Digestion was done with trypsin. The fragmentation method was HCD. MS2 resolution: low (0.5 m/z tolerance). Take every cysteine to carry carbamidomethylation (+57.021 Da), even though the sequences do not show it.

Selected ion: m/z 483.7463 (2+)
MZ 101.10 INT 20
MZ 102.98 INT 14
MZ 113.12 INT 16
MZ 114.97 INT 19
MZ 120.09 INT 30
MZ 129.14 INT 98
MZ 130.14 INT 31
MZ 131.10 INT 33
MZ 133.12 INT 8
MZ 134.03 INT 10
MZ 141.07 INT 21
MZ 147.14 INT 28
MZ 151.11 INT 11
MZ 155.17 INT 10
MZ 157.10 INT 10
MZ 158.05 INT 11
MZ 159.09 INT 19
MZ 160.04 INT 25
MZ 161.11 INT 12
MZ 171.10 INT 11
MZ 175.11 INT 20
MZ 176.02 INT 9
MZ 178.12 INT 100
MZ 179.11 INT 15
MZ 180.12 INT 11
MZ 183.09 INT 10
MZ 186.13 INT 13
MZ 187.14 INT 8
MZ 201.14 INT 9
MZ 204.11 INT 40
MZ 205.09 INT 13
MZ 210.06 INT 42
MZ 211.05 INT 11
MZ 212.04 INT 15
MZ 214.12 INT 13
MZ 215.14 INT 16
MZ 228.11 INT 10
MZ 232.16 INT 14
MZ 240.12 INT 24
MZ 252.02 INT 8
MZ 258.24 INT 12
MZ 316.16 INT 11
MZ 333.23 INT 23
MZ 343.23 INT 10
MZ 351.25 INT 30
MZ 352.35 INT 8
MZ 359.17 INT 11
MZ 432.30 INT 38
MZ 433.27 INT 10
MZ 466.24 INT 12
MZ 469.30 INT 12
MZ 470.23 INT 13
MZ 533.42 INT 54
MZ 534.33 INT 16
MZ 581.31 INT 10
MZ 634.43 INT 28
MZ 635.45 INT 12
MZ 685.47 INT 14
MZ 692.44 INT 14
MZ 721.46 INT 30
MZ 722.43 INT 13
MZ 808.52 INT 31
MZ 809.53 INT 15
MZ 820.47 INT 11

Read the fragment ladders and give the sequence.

The precursor m/z of 483.7463 at charge 2+ translates to a neutral mass of 965.478 Da.

The y-ion series, read from the C-terminus, with a start of 19.018 (water plus a proton):
y1 175.11: +156.09 = R
y2 232.16: +57.05 = G
y4 432.30: +200.14 = possibly A + E, or L/I + S, or T + V (order not shown)
y5 533.42: +101.12 = T
y6 634.43: +101.01 = T
y7 721.46: +87.03 = S
y8 808.52: +87.06 = S
Taking the last y ion from MH+ leaves 157.97 = possibly A + S, or G + T (order not shown)

Reading, N- to C-terminus: <gap 157.97>SSTT<gap 200.14>GR (unresolved stretches are given as masses).

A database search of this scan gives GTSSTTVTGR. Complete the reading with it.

157.97 Da is GT, whose residues add up to 158.069.
200.14 Da is VT, whose residues add up to 200.116.
Its calculated mass is 965.478 Da, and the precursor gives 965.478.

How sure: 0.99
Ions assigned: [(131.10, "a2"), (141.07, "b2-H2O"), (159.09, "b2"), (175.11, "y1"), (215.14, "y2-NH3"), (228.11, "b3-H2O"), (232.16, "y2"), (333.23, "b4 or y3"), (432.30, "y4"), (433.27, "y4 M+1"), (533.42, "y5"), (534.33, "y5 M+1"), (634.43, "y6"), (635.45, "y6 M+1"), (721.46, "y7"), (722.43, "y7 M+1"), (808.52, "y8"), (809.53, "y8 M+1")]